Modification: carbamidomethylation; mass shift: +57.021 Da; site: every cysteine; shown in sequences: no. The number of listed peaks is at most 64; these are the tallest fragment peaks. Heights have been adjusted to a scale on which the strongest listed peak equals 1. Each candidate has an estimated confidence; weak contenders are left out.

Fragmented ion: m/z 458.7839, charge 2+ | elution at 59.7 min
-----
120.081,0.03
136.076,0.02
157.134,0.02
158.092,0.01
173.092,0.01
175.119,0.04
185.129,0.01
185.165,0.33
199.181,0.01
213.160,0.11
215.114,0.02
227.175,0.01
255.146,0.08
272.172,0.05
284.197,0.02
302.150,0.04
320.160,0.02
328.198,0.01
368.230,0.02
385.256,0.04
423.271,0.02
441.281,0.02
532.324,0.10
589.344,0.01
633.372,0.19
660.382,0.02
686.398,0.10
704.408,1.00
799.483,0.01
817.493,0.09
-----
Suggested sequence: VIATFLPR
Est. probability: 0.99
PTMs: none | Monoisotopic mass: 915.5542 Da | Precursor neutral mass: 915.553 Da | Stretches of unproven order: none
Assigned peaks: 175.119 (y1), 272.172 (y2), 385.256 (y3), 532.324 (y4), 633.372 (y5), 704.408 (y6), 817.493 (y7), 213.160 (b2), 284.197 (b3), 158.092 (y1-NH3), 255.146 (y2-NH3), 368.230 (y3-NH3), 686.398 (y6-H2O), 799.483 (y7-H2O), 185.165 (a2), 157.134 (internal IA-CO), 173.092 (internal AT), 185.129 (internal IA), 302.150 (internal ATF-H2O), 320.160 (internal ATF), 120.081 (F immonium)

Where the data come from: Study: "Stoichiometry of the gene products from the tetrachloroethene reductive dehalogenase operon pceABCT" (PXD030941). Enzyme used for proteolysis: trypsin. Run on Orbitrap Exploris 480.